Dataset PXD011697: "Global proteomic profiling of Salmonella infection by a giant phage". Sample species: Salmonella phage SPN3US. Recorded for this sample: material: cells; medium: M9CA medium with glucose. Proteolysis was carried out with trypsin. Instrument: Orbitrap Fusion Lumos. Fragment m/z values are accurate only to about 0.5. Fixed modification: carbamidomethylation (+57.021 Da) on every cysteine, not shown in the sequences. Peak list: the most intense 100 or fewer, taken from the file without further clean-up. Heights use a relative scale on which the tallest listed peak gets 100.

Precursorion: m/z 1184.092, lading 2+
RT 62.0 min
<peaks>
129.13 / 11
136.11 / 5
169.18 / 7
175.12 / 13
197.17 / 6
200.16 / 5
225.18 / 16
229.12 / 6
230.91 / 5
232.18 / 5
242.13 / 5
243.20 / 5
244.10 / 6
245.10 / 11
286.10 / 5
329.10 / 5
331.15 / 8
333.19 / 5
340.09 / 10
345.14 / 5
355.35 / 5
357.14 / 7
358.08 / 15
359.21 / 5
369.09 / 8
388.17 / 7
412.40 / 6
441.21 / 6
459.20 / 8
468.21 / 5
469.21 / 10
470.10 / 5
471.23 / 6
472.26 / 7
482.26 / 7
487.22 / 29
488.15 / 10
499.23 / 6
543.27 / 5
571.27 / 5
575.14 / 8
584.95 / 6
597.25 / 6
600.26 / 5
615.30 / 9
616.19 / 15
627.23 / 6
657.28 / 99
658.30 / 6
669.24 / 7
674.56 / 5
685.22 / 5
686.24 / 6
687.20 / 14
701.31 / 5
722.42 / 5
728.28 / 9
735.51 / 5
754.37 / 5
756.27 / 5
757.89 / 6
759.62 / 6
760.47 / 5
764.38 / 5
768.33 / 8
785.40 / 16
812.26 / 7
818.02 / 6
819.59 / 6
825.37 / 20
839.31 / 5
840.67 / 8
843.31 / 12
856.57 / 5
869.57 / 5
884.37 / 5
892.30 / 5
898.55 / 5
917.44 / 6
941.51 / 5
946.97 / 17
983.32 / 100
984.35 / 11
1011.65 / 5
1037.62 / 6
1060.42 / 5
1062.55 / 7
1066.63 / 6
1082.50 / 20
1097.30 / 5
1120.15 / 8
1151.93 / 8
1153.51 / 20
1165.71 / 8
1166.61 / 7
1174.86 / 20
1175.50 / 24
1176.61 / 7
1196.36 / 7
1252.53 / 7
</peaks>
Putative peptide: (+42.01)-SLDELKDGSQVAVPNDPTNLGR, 85%
Elemental formula: C99H163N29O38
Intensity explained: 47%
Bond coverage: 14 of 21
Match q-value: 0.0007
Order taken from the database: S1-L2, G8-Q10, P14-D16, P17-N19
Assigned peaks: 175.12 y(1), 225.18 b(2)-H2O, 232.18 y(2), 243.20 b(2), 340.09 b(3)-H2O, 345.14 y(3), 358.08 b(3), 359.21 b(3) M+1, 441.21 y(4)-H2O, 469.21 b(4)-H2O, 487.22 b(4), 488.15 b(4) M+1, 543.27 y(5)-NH3, 600.26 b(5), 657.28 y(6), 658.30 y(6) M+1, 728.28 b(6), 825.37 b(7)-H2O, 843.31 b(7), 983.32 y(9), 984.35 y(9) M+1, 1082.50 y(10), 1153.51 y(11), 1174.86 precursor-H2O 2+, 1252.53 y(12)